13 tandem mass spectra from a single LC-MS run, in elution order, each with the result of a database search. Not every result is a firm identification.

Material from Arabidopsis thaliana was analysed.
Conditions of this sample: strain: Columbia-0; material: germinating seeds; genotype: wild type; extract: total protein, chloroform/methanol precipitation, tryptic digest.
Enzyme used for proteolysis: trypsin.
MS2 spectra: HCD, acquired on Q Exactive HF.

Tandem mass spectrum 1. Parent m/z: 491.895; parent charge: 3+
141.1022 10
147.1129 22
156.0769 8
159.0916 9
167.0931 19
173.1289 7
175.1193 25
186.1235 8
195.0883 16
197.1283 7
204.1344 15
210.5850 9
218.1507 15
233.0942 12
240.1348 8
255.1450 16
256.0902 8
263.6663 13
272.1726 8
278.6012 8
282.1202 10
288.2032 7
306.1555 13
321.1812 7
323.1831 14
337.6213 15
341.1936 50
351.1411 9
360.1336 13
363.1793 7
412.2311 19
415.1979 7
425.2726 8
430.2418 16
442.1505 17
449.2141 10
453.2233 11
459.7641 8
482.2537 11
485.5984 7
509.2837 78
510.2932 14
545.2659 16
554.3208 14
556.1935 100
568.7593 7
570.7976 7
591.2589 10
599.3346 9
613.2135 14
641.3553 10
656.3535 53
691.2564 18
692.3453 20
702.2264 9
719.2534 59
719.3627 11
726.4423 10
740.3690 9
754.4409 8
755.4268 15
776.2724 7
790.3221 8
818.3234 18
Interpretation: HGSC(cam)NYVFPAH(cam)K, probability 0.60; alternatively HGSC(cam)NYVFPAHK(cam), probability 0.10; alternatively something unlisted, probability 0.30
The fragments leave the site open.
Assigned peaks, taking the likeliest candidate: 556.1935 is b5, 509.2837 is y4, 719.2534 is b6, 656.3535 is y5, 341.1936 is y2, 147.1129 is y1, 412.2311 is y3, 167.0931 is a2, 818.3234 is b7, 442.1505 is b4, 195.0883 is b2, 255.1450 is y4++, 755.4268 is y6, 323.1831 is y2-H2O, 360.1336 is b6++, 282.1202 is b3, 702.2264 is b6-NH3, 278.6012 is b5++, 363.1793 is int. PAH(cam)

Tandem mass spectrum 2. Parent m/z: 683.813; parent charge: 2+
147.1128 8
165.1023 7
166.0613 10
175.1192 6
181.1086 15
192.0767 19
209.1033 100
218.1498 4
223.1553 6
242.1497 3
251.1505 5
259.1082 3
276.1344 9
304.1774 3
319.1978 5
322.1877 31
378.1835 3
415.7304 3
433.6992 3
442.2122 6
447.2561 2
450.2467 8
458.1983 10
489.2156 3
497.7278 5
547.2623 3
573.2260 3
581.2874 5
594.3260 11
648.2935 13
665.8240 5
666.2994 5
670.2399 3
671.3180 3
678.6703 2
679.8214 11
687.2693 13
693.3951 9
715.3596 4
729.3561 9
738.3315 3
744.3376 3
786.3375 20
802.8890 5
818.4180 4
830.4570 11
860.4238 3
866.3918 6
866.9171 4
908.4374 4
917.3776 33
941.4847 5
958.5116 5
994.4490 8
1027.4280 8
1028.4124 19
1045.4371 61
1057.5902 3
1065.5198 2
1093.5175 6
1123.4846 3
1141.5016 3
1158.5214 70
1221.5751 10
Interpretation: AHIQMVNDN(-nh3)GER, probability 0.65; alternatively something unlisted, probability 0.35
Assigned peaks: 209.1033 is b2, 1158.5214 is y10, 1045.4371 is y9, 917.3776 is y8, 322.1877 is b3, 786.3375 is y7, 1028.4124 is y9-NH3, 181.1086 is a2, 648.2935 is y11++, 687.2693 is y6, 458.1983 is y4, 450.2467 is b4, 1027.4280 is y9-H2O, 175.1192 is y1, 223.1553 is int. HI-CO, 251.1505 is int. HI, 581.2874 is b5, 304.1774 is b3-H2O, 573.2260 is y5, 670.2399 is y6-NH3, 1141.5016 is y10-NH3, 242.1497 is int. IQ

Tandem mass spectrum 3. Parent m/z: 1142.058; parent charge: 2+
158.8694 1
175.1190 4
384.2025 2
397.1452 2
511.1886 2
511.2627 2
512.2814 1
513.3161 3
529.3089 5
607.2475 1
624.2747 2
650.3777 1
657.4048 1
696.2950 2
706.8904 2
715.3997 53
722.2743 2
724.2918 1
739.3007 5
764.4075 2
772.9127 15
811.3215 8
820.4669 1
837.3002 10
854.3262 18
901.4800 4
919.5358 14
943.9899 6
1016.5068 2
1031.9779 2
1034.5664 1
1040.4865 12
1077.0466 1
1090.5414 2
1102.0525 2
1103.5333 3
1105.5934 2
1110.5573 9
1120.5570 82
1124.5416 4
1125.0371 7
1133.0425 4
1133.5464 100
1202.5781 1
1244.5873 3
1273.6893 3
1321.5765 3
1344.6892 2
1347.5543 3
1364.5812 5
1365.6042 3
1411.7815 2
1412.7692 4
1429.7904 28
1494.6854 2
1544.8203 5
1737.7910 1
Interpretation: (carb)-SHENIDDPARADVYKPSLGR, probability 0.85; alternatively something unlisted, probability 0.15
Bond coverage: 13 of 19
Assigned peaks: 1133.5464 is prec-NH3++, 715.3997 is y13++, 1429.7904 is y13, 854.3262 is b7, 772.9127 is y14++, 919.5358 is y8, 837.3002 is b7-NH3, 943.9899 is y17++, 529.3089 is y5, 1364.5812 is b12, 739.3007 is b6, 1544.8203 is y14, 1412.7692 is y13-NH3, 175.1190 is y1, 1347.5543 is b12-NH3, 624.2747 is b5, 722.2743 is b6-NH3, 706.8904 is y13-NH3++, 1105.5934 is y10, 397.1452 is b3, 511.2627 is int. PARAD, 1411.7815 is y13-H2O, 511.1886 is b4, 657.4048 is y6, 1034.5664 is y9, 1737.7910 is b15-NH3, 820.4669 is y7, 607.2475 is b5-NH3, 512.2814 is y5-NH3, 1077.0466 is y19++

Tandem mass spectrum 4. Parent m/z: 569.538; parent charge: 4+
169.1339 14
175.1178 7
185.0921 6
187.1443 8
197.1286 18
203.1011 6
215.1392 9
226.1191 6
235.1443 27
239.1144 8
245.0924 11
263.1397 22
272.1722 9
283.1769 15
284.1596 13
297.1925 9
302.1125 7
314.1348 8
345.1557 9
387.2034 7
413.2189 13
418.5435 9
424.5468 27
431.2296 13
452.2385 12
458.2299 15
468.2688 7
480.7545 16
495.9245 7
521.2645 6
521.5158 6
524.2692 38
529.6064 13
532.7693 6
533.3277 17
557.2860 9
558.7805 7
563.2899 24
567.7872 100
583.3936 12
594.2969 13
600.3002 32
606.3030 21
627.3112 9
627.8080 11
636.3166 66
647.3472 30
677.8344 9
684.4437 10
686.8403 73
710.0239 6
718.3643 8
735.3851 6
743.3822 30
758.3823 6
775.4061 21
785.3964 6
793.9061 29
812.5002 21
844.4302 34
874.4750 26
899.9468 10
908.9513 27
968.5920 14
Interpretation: FN(-nh3)TLETTLTHSSGPASYGRPR, probability 0.70; alternatively something unlisted, probability 0.30
Assigned peaks: 567.7872 is y11++, 686.8403 is y13++, 636.3166 is y12++, 524.2692 is y10++, 844.4302 is y16++, 743.3822 is y14++, 793.9061 is y15++, 908.9513 is y17++, 424.5468 is y12+++, 563.2899 is y16+++, 606.3030 is y17+++, 197.1286 is int. TL-H2O, 480.7545 is y9++, 458.2299 is y13+++, 529.6064 is y15+++, 627.8080 is y12-NH3++, 245.0924 is b2, 899.9468 is y17-H2O++, 215.1392 is int. TL, 677.8344 is y13-H2O++, 272.1722 is y2, 627.3112 is y12-H2O++, 187.1443 is int. TL-CO, 239.1144 is int. TH, 718.3643 is y6-NH3, 495.9245 is y14+++, 558.7805 is y11-H2O++, 175.1178 is y1, 468.2688 is y4-NH3, 532.7693 is y20++++, 735.3851 is y6, 203.1011 is int. TT, 710.0239 is y20+++, 185.0921 is int. TT-H2O, 226.1191 is int. GPA, 785.3964 is y15-NH3++

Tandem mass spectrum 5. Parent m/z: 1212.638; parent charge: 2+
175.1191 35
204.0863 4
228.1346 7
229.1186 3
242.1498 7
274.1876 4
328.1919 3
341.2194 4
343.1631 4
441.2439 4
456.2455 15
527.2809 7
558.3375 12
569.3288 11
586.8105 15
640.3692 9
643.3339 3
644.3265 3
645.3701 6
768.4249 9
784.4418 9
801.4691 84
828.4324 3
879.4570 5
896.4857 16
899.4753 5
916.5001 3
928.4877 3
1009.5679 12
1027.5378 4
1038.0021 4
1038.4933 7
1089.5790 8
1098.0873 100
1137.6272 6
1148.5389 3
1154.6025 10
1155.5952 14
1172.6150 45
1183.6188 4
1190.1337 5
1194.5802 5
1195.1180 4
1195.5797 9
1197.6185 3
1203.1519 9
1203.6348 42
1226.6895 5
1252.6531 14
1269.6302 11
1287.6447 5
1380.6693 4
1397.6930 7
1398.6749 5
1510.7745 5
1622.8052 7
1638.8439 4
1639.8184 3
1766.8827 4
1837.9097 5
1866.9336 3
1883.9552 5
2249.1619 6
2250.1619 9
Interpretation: IDVQLAQQLQN(deam)QQDSRGNIVR, probability 0.99
Bond coverage: 14 of 20
Assigned peaks: 801.4691 is y7, 1172.6150 is y10, 1203.6348 is prec-H2O++, 175.1191 is y1, 896.4857 is b8, 586.8105 is y10++, 456.2455 is b4, 1252.6531 is b11, 1155.5952 is y10-NH3, 558.3375 is y5, 1009.5679 is b9, 569.3288 is b5, 1269.6302 is y11-H2O, 1154.6025 is y10-H2O, 768.4249 is b7, 2250.1619 is b20, 640.3692 is b6, 784.4418 is y7-NH3, 1089.5790 is y19-H2O++, 242.1498 is int. QL, 1397.6930 is y12-H2O, 228.1346 is int. VQ, 1137.6272 is b10, 899.4753 is y8-NH3, 1510.7745 is y13-H2O, 1398.6749 is y12-NH3, 1287.6447 is y11, 879.4570 is b8-NH3, 343.1631 is int. DVQ, 341.2194 is int. VQL, 1027.5378 is y9-NH3, 274.1876 is y2, 1766.8827 is y15-H2O, 441.2439 is int. QLAQ, 1638.8439 is y14-H2O, 1866.9336 is b16, 229.1186 is b2, 916.5001 is y8, 1639.8184 is y14-NH3, 644.3265 is y11++

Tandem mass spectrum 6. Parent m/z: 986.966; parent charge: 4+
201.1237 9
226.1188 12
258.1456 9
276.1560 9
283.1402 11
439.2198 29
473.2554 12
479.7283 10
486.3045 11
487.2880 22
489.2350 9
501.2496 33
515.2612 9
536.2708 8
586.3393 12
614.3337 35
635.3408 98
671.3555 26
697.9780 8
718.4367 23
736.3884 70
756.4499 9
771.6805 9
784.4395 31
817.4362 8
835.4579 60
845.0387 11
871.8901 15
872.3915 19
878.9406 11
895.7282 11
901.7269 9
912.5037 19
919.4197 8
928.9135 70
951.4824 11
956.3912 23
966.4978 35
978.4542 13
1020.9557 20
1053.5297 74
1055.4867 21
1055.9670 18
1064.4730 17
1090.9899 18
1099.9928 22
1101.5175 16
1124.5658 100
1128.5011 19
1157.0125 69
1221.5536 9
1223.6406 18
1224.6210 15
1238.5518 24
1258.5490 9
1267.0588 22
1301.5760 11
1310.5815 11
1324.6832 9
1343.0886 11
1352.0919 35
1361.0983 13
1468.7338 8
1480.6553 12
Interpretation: LGYSGEGGHENRVEGAENPSSAGGYGSTVASMVTPVYEK as its M+1 isotope, probability 0.99
Bond coverage: 19 of 38
Assigned peaks: 1124.5658 is y10, 635.3408 is y5, 1053.5297 is y9, 928.9135 is b18++, 736.3884 is y6, 1157.0125 is b24++, 835.4579 is y7, 1352.0919 is b28-H2O++, 966.4978 is y8, 439.2198 is y3, 1238.5518 is b25++, 1099.9928 is b22++, 1267.0588 is b26++, 1020.9557 is b20++, 1128.5011 is b23++, 872.3915 is b17++ M+1, 1223.6406 is y11, 1090.9899 is b22-H2O++, 1055.9670 is b21-NH3++, 1064.4730 is b21++, 1101.5175 is y22++, 871.8901 is b17++, 1361.0983 is b28++, 1480.6553 is b31-H2O++, 1310.5815 is b27++, 845.0387 is b26+++, 1301.5760 is b27-H2O++, 771.6805 is b24+++, 1324.6832 is y12, 201.1237 is int. TV, 1221.5536 is y25-NH3++, 258.1456 is y2-H2O, 489.2350 is int. PVYE, 276.1560 is y2, 1468.7338 is y14

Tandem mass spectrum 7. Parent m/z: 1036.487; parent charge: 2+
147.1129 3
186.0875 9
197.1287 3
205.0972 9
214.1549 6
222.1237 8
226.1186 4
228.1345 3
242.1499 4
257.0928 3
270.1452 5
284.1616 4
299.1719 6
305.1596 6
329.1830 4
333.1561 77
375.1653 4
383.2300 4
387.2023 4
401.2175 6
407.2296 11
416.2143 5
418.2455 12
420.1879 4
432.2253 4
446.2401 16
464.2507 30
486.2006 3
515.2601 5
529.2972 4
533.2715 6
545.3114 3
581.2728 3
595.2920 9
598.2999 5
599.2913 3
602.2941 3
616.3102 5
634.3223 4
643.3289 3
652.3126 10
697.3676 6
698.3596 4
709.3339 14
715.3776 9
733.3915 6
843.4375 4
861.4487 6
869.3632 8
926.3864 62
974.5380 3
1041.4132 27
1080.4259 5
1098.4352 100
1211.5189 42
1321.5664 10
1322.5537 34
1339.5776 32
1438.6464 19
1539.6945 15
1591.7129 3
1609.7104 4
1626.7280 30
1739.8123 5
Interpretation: FGQISTVQIGN(deam)GC(cam)GGMGPYK, probability 0.99
Bond coverage: 17 of 19
Assigned peaks: 1098.4352 is y11, 333.1561 is b3, 926.3864 is y9, 1211.5189 is y12, 1322.5537 is y13-NH3, 1339.5776 is y13, 1626.7280 is y16, 464.2507 is y4, 1041.4132 is y10, 1438.6464 is y14, 446.2401 is b4, 1539.6945 is y15, 709.3339 is y7, 418.2455 is a4, 407.2296 is y3, 652.3126 is y6, 715.3776 is b7-H2O, 205.0972 is b2, 595.2920 is y5, 186.0875 is int. GQ, 869.3632 is y8, 305.1596 is a3, 533.2715 is b5, 861.4487 is b8, 299.1719 is int. GQI, 733.3915 is b7, 214.1549 is int. QI-CO, 616.3102 is b6-H2O, 416.2143 is int. STVQ, 515.2601 is b5-H2O, 1739.8123 is y17, 1609.7104 is y16-NH3, 843.4375 is b8-H2O, 242.1499 is int. QI, 634.3223 is b6, 329.1830 is int. QIS, 974.5380 is b9, 228.1345 is int. VQ, 147.1129 is y1

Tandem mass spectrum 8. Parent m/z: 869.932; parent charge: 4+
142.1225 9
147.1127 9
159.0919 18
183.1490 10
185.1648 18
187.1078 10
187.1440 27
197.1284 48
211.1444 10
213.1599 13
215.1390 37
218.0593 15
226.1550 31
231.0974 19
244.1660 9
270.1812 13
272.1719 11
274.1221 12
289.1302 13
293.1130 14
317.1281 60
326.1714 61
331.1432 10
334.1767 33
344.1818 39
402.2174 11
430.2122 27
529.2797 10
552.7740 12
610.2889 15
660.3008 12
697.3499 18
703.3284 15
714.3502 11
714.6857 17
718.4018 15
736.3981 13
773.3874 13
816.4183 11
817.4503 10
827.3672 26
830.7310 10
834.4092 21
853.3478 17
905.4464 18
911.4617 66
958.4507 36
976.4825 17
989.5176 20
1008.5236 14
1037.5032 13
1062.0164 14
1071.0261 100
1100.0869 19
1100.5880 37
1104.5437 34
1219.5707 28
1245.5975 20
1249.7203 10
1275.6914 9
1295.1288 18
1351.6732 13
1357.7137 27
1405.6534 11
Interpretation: ITEIC(cam)GVIVSFDPKPIQGDWN(deam)GAAAHTNFSTK as its M+2 isotope, probability 0.90
Bond coverage: 15 of 31
Assigned peaks: 1071.0261 is y20++, 326.1714 is y9+++, 317.1281 is int. C(cam)GV, 197.1284 is b2-H2O, 344.1818 is b3, 215.1390 is b2, 958.4507 is y18++, 1104.5437 is y11, 334.1767 is int. VSF, 226.1550 is int. PK, 1219.5707 is y12, 187.1440 is a2, 430.2122 is int. IC(cam)GV, 834.4092 is y7, 1245.5975 is y23++, 231.0974 is int. TE, 159.0919 is y3-H2O++, 697.3499 is y6, 1295.1288 is y24++, 185.1648 is int. VI-CO, 905.4464 is y8, 976.4825 is y9, 714.6857 is y20+++ M+1, 703.3284 is y13++, 610.2889 is y12++, 218.0593 is int. C(cam)G, 1062.0164 is y20-H2O++, 213.1599 is int. VI, 270.1812 is int. GVI, 1351.6732 is y25++, 773.3874 is b7, 552.7740 is y11++, 274.1221 is int. IC(cam), 714.3502 is y20+++, 1405.6534 is y13, 187.1078 is int. VS, 183.1490 is int. PI-CO, 211.1444 is int. PI, 331.1432 is int. IC(cam)G, 830.7310 is y23+++, 147.1127 is y1

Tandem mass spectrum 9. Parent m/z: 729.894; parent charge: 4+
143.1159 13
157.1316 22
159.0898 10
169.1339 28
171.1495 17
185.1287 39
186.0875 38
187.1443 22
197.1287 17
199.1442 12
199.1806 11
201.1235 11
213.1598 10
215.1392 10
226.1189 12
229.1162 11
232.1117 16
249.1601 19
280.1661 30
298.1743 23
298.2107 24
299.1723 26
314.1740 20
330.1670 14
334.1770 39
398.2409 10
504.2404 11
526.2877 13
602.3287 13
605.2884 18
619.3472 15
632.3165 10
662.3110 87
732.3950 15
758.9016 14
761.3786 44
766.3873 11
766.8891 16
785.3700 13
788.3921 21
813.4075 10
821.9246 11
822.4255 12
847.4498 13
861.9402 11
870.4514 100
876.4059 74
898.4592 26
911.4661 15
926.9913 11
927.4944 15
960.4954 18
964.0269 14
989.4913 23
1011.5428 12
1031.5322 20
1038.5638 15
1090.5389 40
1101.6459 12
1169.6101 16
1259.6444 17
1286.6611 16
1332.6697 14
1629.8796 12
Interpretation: LALYSALGGVRPSAC(cam)LPVTIDVGTNNEK as its M+1 isotope, probability 0.90
Bond coverage: 13 of 27
Assigned peaks: 662.3110 is y6, 876.4059 is y8, 761.3786 is y7, 1090.5389 is y10, 185.1287 is b2, 280.1661 is int. PVT-H2O, 299.1723 is int. ALGG, 298.2107 is b3, 989.4913 is y9, 298.1743 is int. PVT, 157.1316 is a2, 605.2884 is y5, 1286.6611 is y12, 619.3472 is b6, 964.0269 is b19++, 758.9016 is b15++, 330.1670 is int. TID, 526.2877 is int. PVTID, 1101.6459 is b11, 1629.8796 is b16, 504.2404 is y4

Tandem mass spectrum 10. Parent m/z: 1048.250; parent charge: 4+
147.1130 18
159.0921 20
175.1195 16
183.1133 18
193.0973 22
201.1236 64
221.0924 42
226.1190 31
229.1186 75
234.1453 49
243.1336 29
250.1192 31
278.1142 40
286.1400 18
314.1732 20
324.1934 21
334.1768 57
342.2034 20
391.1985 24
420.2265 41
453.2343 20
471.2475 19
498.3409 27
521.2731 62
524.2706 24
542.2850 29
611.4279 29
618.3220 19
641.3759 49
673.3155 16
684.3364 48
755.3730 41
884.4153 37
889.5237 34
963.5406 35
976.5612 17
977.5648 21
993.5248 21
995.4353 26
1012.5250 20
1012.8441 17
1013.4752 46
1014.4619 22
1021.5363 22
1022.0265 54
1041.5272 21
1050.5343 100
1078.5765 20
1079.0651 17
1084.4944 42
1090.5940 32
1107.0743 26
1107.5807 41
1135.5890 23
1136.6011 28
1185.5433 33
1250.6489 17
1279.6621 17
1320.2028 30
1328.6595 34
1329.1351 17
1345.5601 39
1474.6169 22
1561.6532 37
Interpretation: EVIEAMSSINERPLIMALSNPTTQSEC(cam)TAEEAYTWSK as its M+3 isotope, probability 0.70; alternatively EVIEAMSSINERPLIMALSN(deam)PTTQSEC(cam)TAEEAYTWSK as its M+2 isotope, probability 0.15; alternatively EVIEAMSSIN(deam)ERPLIMALSNPTTQSEC(cam)TAEEAYTWSK as its M+2 isotope, probability 0.15
Deamidation and a 13C precursor both add about 1 Da.
Assigned peaks, taking the likeliest candidate: 229.1186 is b2, 201.1236 is a2, 521.2731 is y4, 234.1453 is y2, 684.3364 is y5, 1084.4944 is y9, 420.2265 is y3, 755.3730 is y6, 1561.6532 is y13, 884.4153 is y7, 1185.5433 is y10, 542.2850 is b5, 243.1336 is int. IE, 524.2706 is b5-H2O, 1474.6169 is y12, 324.1934 is b3-H2O, 342.2034 is b3, 453.2343 is b4-H2O, 159.0921 is Imm-W, 314.1732 is int. IEA, 471.2475 is b4, 147.1130 is y1

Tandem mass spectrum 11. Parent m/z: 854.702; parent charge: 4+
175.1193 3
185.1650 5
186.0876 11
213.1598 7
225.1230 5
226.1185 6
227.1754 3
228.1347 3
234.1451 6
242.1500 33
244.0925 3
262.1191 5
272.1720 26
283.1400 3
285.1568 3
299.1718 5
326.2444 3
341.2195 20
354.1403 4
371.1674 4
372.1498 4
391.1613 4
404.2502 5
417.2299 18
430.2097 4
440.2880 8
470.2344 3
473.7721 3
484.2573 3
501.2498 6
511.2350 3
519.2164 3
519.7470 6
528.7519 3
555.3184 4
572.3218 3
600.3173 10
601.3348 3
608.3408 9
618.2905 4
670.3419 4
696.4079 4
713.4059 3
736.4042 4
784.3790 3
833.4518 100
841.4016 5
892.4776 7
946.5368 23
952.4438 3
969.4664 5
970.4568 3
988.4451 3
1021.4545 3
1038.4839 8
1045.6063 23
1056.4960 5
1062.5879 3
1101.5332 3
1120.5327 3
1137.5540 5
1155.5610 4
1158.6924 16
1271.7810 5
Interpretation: IQVVDDNGQSVFNEQVGQGQIIVIPQGFAVSK as its M+2 isotope, probability 0.85; alternatively IQVVDDNGQSVFN(deam)EQVGQGQIIVIPQGFAVSK as its M+1 isotope, probability 0.05
Deamidation and a 13C precursor both add about 1 Da.
Bond coverage: 19 of 31
Assigned peaks, taking the likeliest candidate: 833.4518 is y8, 242.1500 is b2, 946.5368 is y9, 1045.6063 is y10, 341.2195 is b3, 417.2299 is y8++, 1158.6924 is y11, 186.0876 is int. GQ, 600.3173 is int. PQGFAV, 608.3408 is y6, 1038.4839 is b10-H2O, 440.2880 is b4, 213.1598 is int. IV, 501.2498 is int. PQGFA, 234.1451 is y2, 226.1185 is int. PQ, 299.1718 is int. GQI, 969.4664 is b9, 185.1650 is int. IV-CO, 1137.5540 is b11-H2O, 841.4016 is b8, 1271.7810 is y12, 262.1191 is int. FN, 225.1230 is b2-NH3, 1056.4960 is b10, 404.2502 is y4, 372.1498 is int. NEQ, 1155.5610 is b11, 430.2097 is int. PQGF, 371.1674 is int. GQGQ, 670.3419 is b6, 391.1613 is int. FNE, 354.1403 is int. NEQ-H2O, 555.3184 is b5, 736.4042 is y7, 244.0925 is int. NE, 519.2164 is int. FNEQ, 228.1347 is int. QV, 473.7721 is y9++, 227.1754 is int. II, 283.1400 is int. PQG, 952.4438 is b9-NH3, 285.1568 is int. QVG, 784.3790 is b7, 326.2444 is int. IIV

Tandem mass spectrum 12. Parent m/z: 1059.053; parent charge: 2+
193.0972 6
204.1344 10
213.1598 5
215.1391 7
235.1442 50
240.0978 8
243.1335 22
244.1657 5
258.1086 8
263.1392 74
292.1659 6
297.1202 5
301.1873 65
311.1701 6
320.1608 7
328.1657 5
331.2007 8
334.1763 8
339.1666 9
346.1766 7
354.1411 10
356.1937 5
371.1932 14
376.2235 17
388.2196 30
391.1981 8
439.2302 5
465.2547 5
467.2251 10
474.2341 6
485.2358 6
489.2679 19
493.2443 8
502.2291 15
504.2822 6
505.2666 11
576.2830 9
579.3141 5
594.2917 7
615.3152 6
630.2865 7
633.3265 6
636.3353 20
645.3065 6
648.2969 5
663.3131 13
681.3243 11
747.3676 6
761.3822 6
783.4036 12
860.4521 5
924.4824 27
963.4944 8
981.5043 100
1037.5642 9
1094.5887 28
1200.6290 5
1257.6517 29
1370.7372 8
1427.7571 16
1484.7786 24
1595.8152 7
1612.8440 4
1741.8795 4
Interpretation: no confident match

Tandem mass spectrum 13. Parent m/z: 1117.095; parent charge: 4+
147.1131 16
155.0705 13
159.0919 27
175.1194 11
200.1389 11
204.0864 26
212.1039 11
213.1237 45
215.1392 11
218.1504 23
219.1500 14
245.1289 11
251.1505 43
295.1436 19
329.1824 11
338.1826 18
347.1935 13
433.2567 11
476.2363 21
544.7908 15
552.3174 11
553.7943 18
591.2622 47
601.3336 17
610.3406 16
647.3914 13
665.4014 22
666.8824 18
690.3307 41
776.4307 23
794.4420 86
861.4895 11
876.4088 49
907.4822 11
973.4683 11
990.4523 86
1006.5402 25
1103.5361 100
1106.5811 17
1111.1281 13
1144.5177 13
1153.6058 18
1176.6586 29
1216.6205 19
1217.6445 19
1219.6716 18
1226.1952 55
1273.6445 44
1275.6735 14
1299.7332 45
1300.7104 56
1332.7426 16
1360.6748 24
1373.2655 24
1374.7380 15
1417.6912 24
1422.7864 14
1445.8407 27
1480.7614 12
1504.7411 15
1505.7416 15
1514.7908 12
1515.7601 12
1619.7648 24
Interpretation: IHSITLEPNTILLPLLLHSDMVFFVDSGSGILNWVDEEAK as its M+2 isotope, probability 0.99
Bond coverage: 30 of 39
Assigned peaks: 1103.5361 is y9, 990.4523 is y8, 794.4420 is b7, 1226.1952 is b22++, 876.4088 is y7, 591.2622 is y5, 1299.7332 is b23++, 1273.6445 is y11, 251.1505 is b2, 690.3307 is y6, 1176.6586 is b21++, 1445.8407 is b13, 159.0919 is Imm-W, 1373.2655 is b24++, 1360.6748 is y12, 1417.6912 is y13, 1619.7648 is y15, 218.1504 is y2, 776.4307 is b7-H2O, 665.4014 is b6, 476.2363 is y4, 1216.6205 is y10, 295.1436 is int. FF, 553.7943 is b10++, 666.8824 is b12++, 1153.6058 is y31+++, 1219.6716 is b11, 338.1826 is b3, 1106.5811 is b10, 601.3336 is b11-H2O++, 1332.7426 is b12, 147.1131 is y1, 610.3406 is b11++, 544.7908 is b10-H2O++, 1505.7416 is y14 M+1, 1504.7411 is y14, 1422.7864 is b25++, 1111.1281 is b20++, 647.3914 is b6-H2O, 347.1935 is y3, 215.1392 is int. IT, 433.2567 is b4-H2O, 329.1824 is y3-H2O, 212.1039 is int. PN, 552.3174 is b5, 200.1389 is y2-H2O